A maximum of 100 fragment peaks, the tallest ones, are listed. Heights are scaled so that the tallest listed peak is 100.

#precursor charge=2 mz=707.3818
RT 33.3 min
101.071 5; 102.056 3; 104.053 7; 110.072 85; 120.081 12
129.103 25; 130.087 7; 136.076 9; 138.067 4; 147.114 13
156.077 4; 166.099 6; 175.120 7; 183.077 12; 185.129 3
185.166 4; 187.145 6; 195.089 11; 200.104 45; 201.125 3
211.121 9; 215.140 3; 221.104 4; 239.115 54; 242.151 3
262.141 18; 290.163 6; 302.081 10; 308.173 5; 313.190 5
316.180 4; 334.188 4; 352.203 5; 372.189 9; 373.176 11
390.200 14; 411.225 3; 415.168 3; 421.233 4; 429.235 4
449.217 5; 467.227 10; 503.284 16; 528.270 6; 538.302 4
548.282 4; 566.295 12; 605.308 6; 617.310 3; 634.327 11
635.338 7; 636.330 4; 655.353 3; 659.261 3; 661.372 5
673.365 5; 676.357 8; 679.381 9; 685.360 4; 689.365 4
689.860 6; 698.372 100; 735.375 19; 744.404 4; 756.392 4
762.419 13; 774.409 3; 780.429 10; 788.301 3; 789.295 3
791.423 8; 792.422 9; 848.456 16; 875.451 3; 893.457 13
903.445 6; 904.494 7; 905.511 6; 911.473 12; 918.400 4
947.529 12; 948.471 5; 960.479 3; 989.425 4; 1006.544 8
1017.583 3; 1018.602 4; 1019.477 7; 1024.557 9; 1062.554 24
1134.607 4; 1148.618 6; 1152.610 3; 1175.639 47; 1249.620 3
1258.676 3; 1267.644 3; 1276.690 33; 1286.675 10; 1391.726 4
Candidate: HTIDVLTMLQDK
Conf.: 99%
Modifications: none | Chemical formula: C61H104N16O20S | Mass error: +11.1 ppm | Share of listed intensity explained: 68% | Backbone bonds with an ion: 11 of 11 | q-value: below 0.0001 | From protein: DUF1844 domain-containing protein (DVU_0493, Q72ES6) | Residues: 62-73 | Residues whose order the peaks leave open: none
Fragment ions: imm Q 101.071, imm M 104.053, imm H 110.072, y1-H2O+ 129.103, y1-NH3+ 130.087, y1+ 147.114, int TI-CO 187.145, a2+ 211.121, int TI 215.140, b2-H2O+ 221.104, b2+ 239.115, int LQ 242.151, y2+ 262.141, b3-H2O+ 334.188, b3+ 352.203, y3-H2O+ 372.189, y3-NH3+ 373.176, y3+ 390.200, int TIDV 429.235, b4-H2O+ 449.217, b4+ 467.227, y4+ 503.284, a5+ 538.302, b5-H2O+ 548.282, b5+ 566.295, y5+ 634.327, b6-H2O+ 661.372, b6+ 679.381, precursor-H2O++ 698.372, y6+ 735.375, b7-H2O+ 762.419, b7+ 780.429, y7+ 848.456, b8-H2O+ 893.457, b8+ 911.473, y8+ 947.529, b9-H2O+ 1006.544, b9+ 1024.557, y9+ 1062.554, b10-H2O+ 1134.607, b10+ 1152.610, y10+ 1175.639, b11-H2O+ 1249.620, y11-H2O+ 1258.676, b11+ 1267.644, y11+ 1276.690

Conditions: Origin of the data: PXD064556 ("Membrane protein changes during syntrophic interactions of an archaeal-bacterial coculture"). Species listed for the study: Nitratidesulfovibrio vulgaris str. Hildenborough and Methanococcus maripaludis S2. Recorded for this sample: material: whole cells; medium: CCMA medium, anaerobic, 37 °C; time: stationary phase. Enzyme: trypsin. Instrument: Orbitrap Exploris 480; fragmentation: HCD.